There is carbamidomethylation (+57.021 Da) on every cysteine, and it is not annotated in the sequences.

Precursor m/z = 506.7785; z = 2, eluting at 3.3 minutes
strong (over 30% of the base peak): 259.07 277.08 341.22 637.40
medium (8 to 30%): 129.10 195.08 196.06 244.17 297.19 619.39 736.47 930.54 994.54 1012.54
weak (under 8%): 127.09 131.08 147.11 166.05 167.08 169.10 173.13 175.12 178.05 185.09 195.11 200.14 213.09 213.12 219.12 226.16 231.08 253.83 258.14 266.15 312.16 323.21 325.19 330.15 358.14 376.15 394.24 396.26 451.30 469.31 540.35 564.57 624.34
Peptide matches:
1. EM[Oxidation]VPAKPPK (0.99)
Mods: oxidation on M2
Molecular formula: C45H77N11O13S
Theoretical neutral mass: 1011.5423 Da
Precursor error: +0.1 ppm
Bonds covered: 7 of 8
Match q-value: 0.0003
Peak assignments: y1-H2O at 129.10, y1 at 147.11, int. PA at 169.10, int. PP at 195.11, int. AK at 200.14, b2-CH4SO at 213.09, y2-H2O at 226.16, y2 at 244.17, b2-H2O at 259.07, b2 at 277.08, int. PAK at 297.19, b3-CH4SO at 312.16, y3-H2O at 323.21, y3 at 341.22, b3-H2O at 358.14, b3 at 376.15, int. PAKP at 394.24, int. VPAK at 396.26, y4-H2O at 451.30, y4 at 469.31, y5 at 540.35, y6 at 637.40, y7 at 736.47

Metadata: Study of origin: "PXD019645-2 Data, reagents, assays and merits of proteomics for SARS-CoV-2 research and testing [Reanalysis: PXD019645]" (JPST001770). Digestion enzyme: trypsin. Note that the instrument was Orbitrap Fusion Lumos.